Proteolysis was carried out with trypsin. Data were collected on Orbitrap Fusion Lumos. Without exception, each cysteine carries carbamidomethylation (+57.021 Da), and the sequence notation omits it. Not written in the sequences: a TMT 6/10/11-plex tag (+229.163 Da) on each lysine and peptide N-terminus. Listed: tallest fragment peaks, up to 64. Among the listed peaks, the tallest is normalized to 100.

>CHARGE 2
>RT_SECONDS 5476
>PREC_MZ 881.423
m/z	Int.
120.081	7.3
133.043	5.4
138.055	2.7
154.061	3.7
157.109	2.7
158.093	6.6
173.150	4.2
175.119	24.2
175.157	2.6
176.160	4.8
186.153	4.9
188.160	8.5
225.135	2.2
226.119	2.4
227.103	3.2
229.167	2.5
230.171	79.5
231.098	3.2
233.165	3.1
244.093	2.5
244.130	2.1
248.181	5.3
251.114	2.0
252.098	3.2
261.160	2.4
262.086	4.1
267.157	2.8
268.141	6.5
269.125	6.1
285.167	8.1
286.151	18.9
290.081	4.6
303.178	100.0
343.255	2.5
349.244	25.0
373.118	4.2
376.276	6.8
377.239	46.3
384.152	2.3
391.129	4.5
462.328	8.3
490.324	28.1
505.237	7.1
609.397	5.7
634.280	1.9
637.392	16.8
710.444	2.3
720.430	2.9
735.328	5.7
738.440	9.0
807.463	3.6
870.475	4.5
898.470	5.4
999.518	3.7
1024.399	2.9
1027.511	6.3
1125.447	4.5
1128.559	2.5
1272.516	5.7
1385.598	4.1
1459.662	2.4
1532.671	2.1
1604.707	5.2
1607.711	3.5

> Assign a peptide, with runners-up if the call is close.
  FLFTCETESDQR (prob. 0.99)

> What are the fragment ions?
175.119 -> y1 +R; 303.178 -> y2 +Q; 505.237 -> y4 +SD; 634.280 -> y5 +E; 735.328 -> y6 +T; 1024.399 -> y8 +CE; 1125.447 -> y9 +T; 1272.516 -> y10 +F; 1385.598 -> y11 +L; 377.239 -> b1 +F; 490.324 -> b2 +L; 637.392 -> b3 +F; 738.440 -> b4 +T; 898.470 -> b5 +C; 1027.511 -> b6 +E; 1128.559 -> b7 +T; 1459.662 -> b10 +ESD; 157.109 -> y1-H2O; 158.093 -> y1-NH3; 285.167 -> y2-H2O; 286.151 -> y2-NH3; 720.430 -> b4-H2O; 349.244 -> a1; 462.328 -> a2; 609.397 -> a3; 710.444 -> a4; 870.475 -> a5; 999.518 -> a6; 231.098 -> int ET; 233.165 -> int LF-CO; 244.093 -> int DQ; 261.160 -> int LF; 262.086 -> int TC; 290.081 -> int CE; 373.118 -> int TCE-H2O; 391.129 -> int TCE; 120.081 -> Imm-F; 133.043 -> Imm-C(cam); 230.171 -> cleaved tag

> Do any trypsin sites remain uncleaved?
No missed cleavages.

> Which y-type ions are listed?
y1, y2, y4, y5, y6, y8, y9, y10 and y11.

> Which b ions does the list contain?
b1, b2, b3, b4, b5, b6, b7 and b10.